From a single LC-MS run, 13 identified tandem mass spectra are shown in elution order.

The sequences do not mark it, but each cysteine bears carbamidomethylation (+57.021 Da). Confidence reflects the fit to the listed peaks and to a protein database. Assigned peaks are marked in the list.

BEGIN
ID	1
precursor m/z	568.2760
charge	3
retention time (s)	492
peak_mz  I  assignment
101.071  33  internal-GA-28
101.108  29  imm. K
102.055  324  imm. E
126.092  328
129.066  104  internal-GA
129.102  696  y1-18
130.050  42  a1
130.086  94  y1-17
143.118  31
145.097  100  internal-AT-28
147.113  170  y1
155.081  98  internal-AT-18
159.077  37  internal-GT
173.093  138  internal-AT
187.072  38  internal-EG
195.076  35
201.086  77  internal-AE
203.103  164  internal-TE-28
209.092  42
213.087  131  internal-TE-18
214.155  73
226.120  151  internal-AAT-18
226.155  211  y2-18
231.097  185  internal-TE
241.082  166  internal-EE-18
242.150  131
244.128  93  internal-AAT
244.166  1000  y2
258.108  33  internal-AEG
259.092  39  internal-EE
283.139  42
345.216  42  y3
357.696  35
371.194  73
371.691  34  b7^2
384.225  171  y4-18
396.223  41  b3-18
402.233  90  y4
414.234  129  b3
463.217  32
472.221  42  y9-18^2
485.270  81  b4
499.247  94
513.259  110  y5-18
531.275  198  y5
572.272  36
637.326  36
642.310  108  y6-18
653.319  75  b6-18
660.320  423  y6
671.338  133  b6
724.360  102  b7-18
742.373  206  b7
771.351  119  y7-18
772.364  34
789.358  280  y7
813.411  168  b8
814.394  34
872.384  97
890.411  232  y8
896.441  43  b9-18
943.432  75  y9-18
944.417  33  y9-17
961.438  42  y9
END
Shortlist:
1. (ac)-DKKAEGAATEEEGTPK (confidence 0.95)

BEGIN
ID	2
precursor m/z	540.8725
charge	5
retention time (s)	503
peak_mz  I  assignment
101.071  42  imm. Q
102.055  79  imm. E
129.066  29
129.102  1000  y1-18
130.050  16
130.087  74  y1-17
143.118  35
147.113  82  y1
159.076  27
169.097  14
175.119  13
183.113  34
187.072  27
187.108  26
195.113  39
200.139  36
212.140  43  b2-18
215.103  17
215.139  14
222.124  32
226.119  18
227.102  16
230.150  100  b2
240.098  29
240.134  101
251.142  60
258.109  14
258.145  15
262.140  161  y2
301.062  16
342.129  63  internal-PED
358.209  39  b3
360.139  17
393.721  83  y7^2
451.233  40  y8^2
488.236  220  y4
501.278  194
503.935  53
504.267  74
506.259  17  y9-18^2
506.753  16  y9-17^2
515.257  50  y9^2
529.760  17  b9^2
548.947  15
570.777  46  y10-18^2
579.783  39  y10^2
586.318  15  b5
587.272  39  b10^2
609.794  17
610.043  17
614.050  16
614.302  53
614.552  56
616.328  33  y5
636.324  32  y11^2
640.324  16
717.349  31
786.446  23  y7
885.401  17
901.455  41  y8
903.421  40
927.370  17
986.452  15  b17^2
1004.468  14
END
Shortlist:
1. TKQVEKNDDDQKIEQDGIKPEDK (confidence 0.99)

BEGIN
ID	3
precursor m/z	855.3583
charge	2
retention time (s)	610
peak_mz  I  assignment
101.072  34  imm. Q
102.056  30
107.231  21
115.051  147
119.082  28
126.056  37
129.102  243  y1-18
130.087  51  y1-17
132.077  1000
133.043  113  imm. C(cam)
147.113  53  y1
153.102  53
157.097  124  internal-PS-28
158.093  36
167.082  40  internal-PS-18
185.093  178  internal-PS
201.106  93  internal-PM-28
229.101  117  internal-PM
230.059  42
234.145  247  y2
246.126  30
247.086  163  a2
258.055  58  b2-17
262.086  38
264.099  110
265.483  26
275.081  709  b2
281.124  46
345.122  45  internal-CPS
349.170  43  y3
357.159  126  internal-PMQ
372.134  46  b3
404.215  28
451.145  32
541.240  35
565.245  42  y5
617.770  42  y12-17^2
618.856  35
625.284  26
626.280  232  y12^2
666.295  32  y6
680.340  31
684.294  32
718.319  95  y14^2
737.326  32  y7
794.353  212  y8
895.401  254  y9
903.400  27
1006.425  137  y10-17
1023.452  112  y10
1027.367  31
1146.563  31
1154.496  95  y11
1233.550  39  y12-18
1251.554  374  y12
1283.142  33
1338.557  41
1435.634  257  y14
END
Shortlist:
1. NCPSPMQTGATTDDSK (confidence 0.99)

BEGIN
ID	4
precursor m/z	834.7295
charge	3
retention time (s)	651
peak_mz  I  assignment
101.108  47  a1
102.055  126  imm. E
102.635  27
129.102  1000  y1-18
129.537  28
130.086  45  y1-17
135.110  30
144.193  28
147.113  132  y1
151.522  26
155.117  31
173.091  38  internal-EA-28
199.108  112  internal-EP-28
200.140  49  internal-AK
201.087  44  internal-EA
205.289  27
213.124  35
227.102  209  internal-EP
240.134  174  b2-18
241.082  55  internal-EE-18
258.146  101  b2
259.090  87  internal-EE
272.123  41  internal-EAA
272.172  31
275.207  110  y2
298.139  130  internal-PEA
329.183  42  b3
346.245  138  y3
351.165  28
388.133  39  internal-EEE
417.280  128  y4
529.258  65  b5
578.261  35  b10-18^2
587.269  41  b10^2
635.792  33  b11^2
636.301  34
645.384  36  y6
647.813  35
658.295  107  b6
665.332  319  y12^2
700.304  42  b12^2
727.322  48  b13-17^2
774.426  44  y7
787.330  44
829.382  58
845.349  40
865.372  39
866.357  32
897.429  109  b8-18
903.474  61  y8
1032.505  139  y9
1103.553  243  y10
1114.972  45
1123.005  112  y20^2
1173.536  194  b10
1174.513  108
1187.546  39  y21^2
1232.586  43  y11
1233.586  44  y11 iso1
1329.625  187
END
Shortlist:
1. KEAAEEKEEEPEAEEEEVAAKK (confidence 0.99)

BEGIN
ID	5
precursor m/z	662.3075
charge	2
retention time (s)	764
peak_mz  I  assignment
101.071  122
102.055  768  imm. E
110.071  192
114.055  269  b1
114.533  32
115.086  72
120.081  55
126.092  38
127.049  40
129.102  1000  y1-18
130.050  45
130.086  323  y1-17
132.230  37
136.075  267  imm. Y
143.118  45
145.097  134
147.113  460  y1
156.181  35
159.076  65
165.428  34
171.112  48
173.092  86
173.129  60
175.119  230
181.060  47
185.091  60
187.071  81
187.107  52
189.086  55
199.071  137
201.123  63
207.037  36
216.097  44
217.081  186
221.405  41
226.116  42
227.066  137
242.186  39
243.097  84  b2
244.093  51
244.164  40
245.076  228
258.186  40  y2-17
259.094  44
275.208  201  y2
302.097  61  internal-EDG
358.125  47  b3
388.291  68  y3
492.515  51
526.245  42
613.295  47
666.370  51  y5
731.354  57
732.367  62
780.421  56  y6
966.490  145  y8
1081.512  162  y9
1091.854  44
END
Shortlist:
1. (ac)-AEDGENYDIKK (confidence 0.99)

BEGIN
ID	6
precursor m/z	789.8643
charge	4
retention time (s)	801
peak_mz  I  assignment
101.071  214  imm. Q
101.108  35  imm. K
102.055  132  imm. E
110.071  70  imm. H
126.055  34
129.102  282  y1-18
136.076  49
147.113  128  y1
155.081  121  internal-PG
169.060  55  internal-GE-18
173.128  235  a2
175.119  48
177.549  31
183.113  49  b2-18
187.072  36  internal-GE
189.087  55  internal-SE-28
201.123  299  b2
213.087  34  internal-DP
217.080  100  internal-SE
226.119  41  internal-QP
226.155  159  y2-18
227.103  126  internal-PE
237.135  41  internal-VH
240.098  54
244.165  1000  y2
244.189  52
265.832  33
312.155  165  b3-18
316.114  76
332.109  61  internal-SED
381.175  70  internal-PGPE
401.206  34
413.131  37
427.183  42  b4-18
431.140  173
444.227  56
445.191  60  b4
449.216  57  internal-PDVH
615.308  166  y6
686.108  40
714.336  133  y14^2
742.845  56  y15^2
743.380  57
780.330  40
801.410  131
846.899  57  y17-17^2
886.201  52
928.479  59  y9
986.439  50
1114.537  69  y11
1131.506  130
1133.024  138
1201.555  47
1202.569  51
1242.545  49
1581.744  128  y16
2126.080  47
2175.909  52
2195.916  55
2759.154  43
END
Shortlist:
1. ISEDPDVHPEAEQQPGPESGEGQKGGEQPK (confidence 0.90)

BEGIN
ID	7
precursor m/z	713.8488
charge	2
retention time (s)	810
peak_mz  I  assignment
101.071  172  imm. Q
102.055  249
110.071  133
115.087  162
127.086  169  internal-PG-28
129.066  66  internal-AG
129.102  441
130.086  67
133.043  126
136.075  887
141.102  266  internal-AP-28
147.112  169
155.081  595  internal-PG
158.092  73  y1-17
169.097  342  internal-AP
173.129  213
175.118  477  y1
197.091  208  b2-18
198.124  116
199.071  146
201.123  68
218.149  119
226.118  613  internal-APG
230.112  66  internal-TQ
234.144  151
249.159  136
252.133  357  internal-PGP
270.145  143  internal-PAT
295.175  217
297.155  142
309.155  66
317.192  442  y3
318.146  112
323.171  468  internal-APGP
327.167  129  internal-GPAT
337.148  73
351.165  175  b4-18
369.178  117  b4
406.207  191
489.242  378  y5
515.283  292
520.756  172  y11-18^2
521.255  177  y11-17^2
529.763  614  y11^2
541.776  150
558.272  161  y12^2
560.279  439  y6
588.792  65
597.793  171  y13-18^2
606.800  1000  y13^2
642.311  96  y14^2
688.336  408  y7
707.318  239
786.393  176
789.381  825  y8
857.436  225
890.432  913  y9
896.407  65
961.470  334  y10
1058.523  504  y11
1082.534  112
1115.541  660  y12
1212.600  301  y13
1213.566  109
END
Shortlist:
1. (ac)-TAPGPATTQAGDAAR (confidence 0.99)

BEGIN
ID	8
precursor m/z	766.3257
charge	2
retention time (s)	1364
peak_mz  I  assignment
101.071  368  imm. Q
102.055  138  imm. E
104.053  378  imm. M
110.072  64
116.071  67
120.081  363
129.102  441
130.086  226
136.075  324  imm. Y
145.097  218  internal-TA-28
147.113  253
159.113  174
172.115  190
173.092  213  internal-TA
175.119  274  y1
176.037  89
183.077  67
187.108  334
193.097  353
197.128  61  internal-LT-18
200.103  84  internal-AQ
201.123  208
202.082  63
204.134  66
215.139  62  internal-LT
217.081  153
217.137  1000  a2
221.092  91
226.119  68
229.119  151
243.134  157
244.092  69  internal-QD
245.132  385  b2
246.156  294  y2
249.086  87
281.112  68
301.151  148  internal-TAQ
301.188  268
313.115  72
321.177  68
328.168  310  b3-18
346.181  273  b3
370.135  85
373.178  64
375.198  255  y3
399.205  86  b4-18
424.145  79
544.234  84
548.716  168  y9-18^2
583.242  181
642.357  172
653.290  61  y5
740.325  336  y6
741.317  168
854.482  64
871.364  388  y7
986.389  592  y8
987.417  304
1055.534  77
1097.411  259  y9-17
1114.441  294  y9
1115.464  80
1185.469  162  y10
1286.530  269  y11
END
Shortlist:
1. MLTAQDMSYDEAR as its M+1 isotope (confidence 0.90)

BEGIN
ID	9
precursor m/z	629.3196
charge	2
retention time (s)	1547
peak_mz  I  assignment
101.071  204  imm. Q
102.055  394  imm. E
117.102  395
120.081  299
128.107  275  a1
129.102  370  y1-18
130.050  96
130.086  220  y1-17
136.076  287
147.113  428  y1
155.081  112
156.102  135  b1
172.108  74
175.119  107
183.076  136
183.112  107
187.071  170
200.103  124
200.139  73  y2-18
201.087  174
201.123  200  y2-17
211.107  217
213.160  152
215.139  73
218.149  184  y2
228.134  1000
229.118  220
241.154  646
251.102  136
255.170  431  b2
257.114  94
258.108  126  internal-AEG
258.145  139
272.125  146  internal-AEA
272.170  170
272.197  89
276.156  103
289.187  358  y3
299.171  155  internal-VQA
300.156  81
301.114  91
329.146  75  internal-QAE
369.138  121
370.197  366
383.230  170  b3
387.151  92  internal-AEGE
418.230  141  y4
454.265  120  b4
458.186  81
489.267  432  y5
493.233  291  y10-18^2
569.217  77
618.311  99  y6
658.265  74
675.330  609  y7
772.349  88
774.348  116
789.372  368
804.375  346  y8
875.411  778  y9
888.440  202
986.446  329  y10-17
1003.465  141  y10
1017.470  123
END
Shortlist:
1. (ac)-IVQAEGEAEAAK (confidence 0.99)

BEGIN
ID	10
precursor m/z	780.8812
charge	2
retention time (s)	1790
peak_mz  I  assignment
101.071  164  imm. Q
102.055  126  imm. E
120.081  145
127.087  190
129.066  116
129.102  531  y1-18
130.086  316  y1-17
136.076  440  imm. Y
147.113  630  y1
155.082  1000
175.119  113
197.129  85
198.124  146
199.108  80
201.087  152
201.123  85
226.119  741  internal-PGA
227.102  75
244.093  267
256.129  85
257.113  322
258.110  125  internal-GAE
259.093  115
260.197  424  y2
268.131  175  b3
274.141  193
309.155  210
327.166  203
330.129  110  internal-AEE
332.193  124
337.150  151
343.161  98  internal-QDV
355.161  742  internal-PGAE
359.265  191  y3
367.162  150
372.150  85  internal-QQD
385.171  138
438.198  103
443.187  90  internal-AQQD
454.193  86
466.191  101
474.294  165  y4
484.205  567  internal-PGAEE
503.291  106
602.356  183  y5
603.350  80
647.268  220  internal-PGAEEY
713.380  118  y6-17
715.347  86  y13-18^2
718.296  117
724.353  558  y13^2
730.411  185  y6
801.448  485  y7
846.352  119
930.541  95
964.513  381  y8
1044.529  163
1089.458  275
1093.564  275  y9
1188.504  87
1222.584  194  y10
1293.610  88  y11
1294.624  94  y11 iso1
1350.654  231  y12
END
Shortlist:
1. (ac)-APGAEEYAQQDVLK (confidence 0.99)

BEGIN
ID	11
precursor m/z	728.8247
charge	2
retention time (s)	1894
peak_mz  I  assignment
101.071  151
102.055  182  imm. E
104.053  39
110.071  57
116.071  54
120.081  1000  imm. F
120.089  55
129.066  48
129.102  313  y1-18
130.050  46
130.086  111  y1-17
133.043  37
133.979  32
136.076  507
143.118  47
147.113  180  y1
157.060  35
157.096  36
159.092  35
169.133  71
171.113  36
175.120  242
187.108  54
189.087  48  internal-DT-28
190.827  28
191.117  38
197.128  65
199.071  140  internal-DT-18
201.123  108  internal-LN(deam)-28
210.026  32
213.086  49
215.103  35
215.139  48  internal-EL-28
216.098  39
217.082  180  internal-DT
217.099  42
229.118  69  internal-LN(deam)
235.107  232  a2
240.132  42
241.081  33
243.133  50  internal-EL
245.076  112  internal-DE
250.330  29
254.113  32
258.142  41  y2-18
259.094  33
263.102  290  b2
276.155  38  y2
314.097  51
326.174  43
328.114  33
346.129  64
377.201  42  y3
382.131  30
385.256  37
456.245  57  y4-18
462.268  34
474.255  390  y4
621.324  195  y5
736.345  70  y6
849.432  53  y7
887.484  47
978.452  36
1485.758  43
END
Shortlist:
1. FDTDELN(deam)FPTEK (confidence 0.99)

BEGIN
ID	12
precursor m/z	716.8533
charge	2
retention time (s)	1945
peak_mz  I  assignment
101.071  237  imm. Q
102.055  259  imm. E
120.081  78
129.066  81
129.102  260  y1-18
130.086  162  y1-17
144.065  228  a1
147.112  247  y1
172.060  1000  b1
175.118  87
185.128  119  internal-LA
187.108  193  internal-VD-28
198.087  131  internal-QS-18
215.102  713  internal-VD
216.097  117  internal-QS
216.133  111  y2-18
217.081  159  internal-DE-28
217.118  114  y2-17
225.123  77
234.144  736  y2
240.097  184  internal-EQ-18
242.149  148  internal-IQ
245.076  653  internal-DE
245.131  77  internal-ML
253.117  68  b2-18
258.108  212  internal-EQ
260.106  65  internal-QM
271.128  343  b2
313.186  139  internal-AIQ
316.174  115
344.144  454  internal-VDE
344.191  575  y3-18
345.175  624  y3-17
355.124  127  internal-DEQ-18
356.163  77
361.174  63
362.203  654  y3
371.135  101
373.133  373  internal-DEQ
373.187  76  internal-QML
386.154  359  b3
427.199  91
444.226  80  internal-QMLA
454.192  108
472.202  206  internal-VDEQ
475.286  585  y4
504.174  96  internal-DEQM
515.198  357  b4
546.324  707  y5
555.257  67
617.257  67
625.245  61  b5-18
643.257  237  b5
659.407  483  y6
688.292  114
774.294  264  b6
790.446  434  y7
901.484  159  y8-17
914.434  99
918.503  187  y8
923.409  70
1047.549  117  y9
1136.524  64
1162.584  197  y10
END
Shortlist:
1. (ac)-EVDEQMLAIQSK (confidence 0.99)

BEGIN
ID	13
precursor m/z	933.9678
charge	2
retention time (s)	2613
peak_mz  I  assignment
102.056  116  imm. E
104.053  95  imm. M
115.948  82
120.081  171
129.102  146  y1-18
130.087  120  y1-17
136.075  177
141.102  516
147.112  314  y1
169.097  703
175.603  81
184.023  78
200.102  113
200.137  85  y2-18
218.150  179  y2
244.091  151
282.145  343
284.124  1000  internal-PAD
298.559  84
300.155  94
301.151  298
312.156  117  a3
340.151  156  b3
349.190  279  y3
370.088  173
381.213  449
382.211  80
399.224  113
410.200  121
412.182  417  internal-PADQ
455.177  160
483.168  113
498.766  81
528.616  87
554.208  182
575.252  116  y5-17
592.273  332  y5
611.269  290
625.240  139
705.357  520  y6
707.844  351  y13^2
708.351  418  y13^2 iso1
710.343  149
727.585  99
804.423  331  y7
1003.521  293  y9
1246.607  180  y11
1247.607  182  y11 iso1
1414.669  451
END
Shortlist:
1. (pyro)-QDLLPADQAQVLNEMAK (confidence 0.99)

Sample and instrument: The sample analysed here came from Homo sapiens. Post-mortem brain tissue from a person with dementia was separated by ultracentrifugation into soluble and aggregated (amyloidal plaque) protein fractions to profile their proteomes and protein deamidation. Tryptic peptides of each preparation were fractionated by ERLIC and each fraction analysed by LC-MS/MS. Brain homogenized in SDS buffer, ultracentrifuged; pellet solubilized in formic acid; reduced, alkylated, trypsin digested; ERLIC (amine column) fractionation into ~26 fractions; nano C18 LC on Q Exactive, data-dependent HCD top10. Sample conditions: run type: fraction series; material: post-mortem brain tissue; clinical group: dementia; fraction: ERLIC fraction 14. The proteins had been digested by trypsin. The data were collected using HCD fragmentation.